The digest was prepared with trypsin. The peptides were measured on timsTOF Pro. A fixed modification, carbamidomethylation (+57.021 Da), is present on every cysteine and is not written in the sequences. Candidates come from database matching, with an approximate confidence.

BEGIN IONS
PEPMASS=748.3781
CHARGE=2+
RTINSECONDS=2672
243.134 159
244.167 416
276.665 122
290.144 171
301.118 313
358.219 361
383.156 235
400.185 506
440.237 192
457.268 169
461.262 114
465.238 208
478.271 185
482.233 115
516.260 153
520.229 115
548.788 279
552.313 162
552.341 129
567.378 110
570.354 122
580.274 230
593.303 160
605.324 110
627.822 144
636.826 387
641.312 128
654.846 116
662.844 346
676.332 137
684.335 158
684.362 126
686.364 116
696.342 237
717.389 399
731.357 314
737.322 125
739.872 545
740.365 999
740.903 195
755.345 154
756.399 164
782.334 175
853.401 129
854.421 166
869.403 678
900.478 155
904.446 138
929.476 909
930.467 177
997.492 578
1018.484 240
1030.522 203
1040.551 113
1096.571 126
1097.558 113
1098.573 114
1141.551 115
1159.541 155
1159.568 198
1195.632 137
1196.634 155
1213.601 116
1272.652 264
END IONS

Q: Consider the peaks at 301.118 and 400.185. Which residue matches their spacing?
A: Observed difference: 99.067. Matching residue: valine (V). Residue mass: 99.068.

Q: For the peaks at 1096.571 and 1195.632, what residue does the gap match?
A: The distance between the peaks is 99.061, which fits the residue mass of valine (V), 99.068.

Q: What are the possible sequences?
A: NGEVVKEFDFSPK [0.99]

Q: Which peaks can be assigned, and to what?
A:
244.167,y2
301.118,b3
383.156,b4-17
400.185,b4
478.271,y4
482.233,b5-17
548.788,y9^2
593.303,y5
662.844,y11^2
739.872,p-17^2
740.365,y6
756.399,b7
869.403,y7
997.492,y8
1018.484,b9
1096.571,y9
1195.632,y10
1196.634,y10 M+1